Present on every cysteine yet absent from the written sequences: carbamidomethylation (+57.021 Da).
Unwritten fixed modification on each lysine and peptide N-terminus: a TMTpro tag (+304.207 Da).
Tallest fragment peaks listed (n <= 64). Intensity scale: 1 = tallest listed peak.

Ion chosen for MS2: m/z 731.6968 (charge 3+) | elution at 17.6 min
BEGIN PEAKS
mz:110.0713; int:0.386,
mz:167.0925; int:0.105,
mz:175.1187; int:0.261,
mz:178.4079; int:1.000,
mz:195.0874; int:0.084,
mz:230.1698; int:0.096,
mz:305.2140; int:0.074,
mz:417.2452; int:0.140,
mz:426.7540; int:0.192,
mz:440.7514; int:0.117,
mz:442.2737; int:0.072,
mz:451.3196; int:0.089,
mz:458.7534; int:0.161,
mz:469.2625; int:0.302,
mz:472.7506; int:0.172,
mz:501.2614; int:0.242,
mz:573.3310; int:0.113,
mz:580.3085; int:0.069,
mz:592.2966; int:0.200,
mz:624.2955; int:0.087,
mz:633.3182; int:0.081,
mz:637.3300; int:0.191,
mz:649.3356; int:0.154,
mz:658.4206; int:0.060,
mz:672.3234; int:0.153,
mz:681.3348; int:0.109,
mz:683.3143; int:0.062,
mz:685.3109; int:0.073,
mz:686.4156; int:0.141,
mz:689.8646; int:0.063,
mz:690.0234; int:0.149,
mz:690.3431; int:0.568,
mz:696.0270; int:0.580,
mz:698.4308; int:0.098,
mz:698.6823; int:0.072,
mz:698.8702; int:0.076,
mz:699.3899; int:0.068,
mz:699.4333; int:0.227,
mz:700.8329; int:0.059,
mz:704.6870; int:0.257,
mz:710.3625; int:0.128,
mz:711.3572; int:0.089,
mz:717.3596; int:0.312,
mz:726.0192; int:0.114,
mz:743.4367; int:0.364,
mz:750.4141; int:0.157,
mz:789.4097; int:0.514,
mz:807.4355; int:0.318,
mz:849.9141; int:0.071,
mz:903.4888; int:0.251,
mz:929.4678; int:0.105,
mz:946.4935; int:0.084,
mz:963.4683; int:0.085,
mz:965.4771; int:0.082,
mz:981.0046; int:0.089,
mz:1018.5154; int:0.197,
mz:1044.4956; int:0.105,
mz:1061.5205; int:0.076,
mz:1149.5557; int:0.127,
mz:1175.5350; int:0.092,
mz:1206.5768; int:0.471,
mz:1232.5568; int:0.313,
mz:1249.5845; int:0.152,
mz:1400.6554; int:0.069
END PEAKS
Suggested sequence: M[Oxidation]GAGLGHGMDR[Deamidated]VGSEIER 0.90
Mods: oxidation on M1 and citrullination on R11; Molecular formula: C83[13C]7H150N26[15N]2O31S2; Monoisotopic mass: 2192.0639 Da; Protein: Heterogeneous nuclear ribonucleoprotein M (HNRNPM, P52272); Measured neutral mass: 2192.069 Da
Interpreted peaks:
y6: 690.34
y7: 789.41
imm H: 110.07
b6-CH4SO: 743.44
b6: 807.44
y11-NH3: 1232.56
y1: 175.12
b8++: 501.26
b4: 637.33
b7++: 472.75
b5: 750.41
y11: 1249.58
b5-CH4SO: 686.42
y3: 417.25
p-CH4SO+++: 710.36
p-NH3+++: 726.02
b4-CH4SO: 573.33
y9-NH3: 1044.50
y8-NH3: 929.47
y10-NH3: 1175.54
b10++: 624.30
y8: 946.49
y5: 633.32
y9: 1061.52
intact tag: 305.21
y12-NH3++: 685.31
b3: 580.31

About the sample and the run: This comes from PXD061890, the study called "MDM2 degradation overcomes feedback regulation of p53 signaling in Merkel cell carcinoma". Species sampled: Homo sapiens. Protease: trypsin. Instrument and fragmentation method: Orbitrap Fusion Lumos, HCD.